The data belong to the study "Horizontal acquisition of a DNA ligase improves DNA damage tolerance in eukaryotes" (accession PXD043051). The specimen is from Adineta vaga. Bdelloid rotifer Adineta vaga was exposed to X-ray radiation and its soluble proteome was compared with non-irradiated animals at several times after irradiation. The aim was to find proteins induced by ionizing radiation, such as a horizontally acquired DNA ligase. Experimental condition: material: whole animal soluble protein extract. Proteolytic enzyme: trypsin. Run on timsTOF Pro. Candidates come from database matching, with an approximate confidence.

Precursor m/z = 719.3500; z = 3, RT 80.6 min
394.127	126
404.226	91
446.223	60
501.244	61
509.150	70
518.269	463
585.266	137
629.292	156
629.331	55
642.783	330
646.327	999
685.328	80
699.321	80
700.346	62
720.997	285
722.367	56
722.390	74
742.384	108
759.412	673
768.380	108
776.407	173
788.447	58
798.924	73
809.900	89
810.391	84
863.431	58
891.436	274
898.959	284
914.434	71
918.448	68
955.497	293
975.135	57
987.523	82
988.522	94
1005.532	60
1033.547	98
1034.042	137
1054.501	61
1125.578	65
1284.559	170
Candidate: FRPDLFDYDDILQNASAR
Chance of being right: 99%
Modified residues: none
Formula: C96H142N26O31
Error: -2.4 ppm
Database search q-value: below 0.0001
Observed mass: 2155.028 Da
Assignments: int. DYD 394.127 | y4 404.226 | b7++ 446.223 | y5-NH3 501.244 | int. DYDD 509.150 | y5 518.269 | b9++ 585.266 | b10++ 642.783 | y6 646.327 | b11++ 699.321 | y7-NH3 742.384 | y7 759.412 | b6 776.407 | b7 891.436 | y9 987.523 | y9 13C 988.522 | b8 1054.501 | b10 1284.559